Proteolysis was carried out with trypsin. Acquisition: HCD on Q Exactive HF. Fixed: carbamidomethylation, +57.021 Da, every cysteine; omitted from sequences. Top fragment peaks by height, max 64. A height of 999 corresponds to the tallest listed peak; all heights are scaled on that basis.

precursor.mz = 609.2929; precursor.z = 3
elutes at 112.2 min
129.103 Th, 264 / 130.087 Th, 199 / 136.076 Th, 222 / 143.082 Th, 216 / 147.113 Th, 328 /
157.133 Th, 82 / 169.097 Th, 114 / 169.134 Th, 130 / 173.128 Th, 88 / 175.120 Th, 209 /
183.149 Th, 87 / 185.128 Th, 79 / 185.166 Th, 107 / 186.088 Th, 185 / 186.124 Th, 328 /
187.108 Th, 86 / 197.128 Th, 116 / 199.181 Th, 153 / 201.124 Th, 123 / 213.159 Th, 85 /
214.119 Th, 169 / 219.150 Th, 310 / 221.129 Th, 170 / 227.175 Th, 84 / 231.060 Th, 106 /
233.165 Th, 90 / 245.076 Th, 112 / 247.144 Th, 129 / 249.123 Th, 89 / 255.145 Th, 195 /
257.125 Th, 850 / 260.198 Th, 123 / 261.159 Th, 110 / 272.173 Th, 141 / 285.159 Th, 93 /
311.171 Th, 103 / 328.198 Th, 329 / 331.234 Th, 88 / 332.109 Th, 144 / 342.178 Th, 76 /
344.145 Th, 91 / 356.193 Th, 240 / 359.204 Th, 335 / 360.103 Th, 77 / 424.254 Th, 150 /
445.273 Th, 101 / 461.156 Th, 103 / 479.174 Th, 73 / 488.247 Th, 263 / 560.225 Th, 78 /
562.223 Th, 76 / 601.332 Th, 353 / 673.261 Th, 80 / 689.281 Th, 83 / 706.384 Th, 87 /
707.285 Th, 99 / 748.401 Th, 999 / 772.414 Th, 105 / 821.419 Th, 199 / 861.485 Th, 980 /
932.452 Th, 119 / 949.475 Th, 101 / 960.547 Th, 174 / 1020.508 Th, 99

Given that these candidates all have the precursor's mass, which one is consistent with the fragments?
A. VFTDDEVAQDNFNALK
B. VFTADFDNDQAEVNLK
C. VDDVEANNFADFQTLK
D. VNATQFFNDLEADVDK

Answer A: VFTDDEVAQDNFNALK. b and y ions that find a matching peak: 10 for A, 3 for B, 2 for C and 3 for D.

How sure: 99%
Labelled peaks: y1-H2O 129.103; y1-NH3 130.087; y1 147.113; a2 219.150; b2 247.144; y2 260.198; y3 331.234; y4 445.273; b6-H2O 689.281; y6 706.384; b6 707.285; y7 821.419; y8-NH3 932.452; y8 949.475; y9 1020.508
Probably co-isolated: AANVLFLESPR (2+), giving b2 143.082; y1 175.120; b3 257.125; y2 272.173; b4 356.193; y3 359.204; y4 488.247; y5 601.332; y6 748.401; y7 861.485; y8 960.547